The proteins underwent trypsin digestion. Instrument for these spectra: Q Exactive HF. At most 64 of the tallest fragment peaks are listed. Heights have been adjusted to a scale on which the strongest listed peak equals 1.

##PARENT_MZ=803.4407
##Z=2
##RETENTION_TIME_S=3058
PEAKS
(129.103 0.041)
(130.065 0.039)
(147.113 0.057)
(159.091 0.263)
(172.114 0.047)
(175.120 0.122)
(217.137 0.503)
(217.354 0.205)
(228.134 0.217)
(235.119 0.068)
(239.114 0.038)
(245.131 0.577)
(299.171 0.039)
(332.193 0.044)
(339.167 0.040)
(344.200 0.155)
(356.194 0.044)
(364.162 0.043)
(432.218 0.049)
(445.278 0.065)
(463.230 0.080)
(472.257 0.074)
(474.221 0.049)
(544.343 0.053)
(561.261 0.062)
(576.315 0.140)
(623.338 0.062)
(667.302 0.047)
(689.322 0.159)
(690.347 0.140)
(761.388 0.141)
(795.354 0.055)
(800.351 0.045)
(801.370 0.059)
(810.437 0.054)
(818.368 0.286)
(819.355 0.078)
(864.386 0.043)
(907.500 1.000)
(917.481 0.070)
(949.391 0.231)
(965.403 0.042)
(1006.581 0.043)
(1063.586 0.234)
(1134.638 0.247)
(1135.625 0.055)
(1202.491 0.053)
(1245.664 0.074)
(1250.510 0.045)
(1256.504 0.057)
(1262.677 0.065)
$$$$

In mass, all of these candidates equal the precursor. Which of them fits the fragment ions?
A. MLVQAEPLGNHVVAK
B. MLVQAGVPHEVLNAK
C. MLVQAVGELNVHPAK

Pick B, MLVQAGVPHEVLNAK.

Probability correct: 99%
What each peak is: 147.113: y1 +K; 332.193: y3 +NA; 445.278: y4 +L; 544.343: y5 +V; 810.437: y7 +HE; 907.500: y8 +P; 1006.581: y9 +V; 1063.586: y10 +G; 1134.638: y11 +A; 1262.677: y12 +Q; 245.131: b2 +ML; 344.200: b3 +V; 472.257: b4 +Q; 129.103: y1-H2O; 1245.664: y12-NH3; 623.338: y12-NH3 2+; 217.137: a2; 228.134: int VQ; 235.119: int PH; 299.171: int VQA; 356.194: int VQAG; 364.162: int PHE; 463.230: int VPHE; 576.315: int PHEVL
Looks chimeric with: IGETHEGASQM(ox)DWMEQEQER (3+, m/z 803.00): 175.120: y1; 432.218: y3; 561.261: y4; 667.302: b6; 689.322: y5; 818.368: y6; 1250.510: y9